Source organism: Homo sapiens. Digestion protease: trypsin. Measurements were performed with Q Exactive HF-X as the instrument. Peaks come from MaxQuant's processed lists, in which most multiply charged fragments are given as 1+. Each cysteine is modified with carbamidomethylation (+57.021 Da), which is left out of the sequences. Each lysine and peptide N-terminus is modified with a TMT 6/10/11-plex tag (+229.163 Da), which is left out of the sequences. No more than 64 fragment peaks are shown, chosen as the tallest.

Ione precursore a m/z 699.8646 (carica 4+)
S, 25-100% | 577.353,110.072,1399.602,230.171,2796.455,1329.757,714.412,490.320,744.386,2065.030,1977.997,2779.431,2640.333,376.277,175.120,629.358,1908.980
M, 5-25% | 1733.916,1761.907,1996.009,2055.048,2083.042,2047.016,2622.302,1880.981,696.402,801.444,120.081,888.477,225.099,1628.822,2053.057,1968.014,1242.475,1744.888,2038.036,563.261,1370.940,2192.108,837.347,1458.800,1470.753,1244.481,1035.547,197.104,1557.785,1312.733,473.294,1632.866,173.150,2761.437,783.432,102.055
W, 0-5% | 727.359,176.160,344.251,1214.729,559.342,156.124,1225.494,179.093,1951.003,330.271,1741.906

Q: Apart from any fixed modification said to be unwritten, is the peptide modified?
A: No, none.

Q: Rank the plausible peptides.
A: RQDDIKDESSEFSSHSNK
Estimated confidence: 0.99

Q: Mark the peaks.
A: 102.055 -> imm. E, 110.072 -> imm. H, 120.081 -> imm. F, 197.104 -> int(SH-CO), 225.099 -> int(SH), 230.171 -> cleaved tag, 376.277 -> y1, 473.294 -> y2-NH3, 490.320 -> y2, 559.342 -> y3-H2O, 577.353 -> y3, 629.358 -> b3, 696.402 -> y4-H2O, 714.412 -> y4, 727.359 -> b4-NH3, 744.386 -> b4, 783.432 -> y5-H2O, 801.444 -> y5, 888.477 -> y6, 1035.547 -> y7, 1214.729 -> b6, 1312.733 -> b7-NH3, 1329.757 -> b7, 1458.800 -> b8, 1632.866 -> b10, 1733.916 -> a11, 1744.888 -> b11-NH3, 1761.907 -> b11, 1880.981 -> a12, 1908.980 -> b12, 1968.014 -> a13, 1977.997 -> b13-H2O, 1996.009 -> b13, 2053.057 -> y14, 2055.048 -> a14, 2065.030 -> b14-H2O, 2083.042 -> b14, 2796.455 -> parent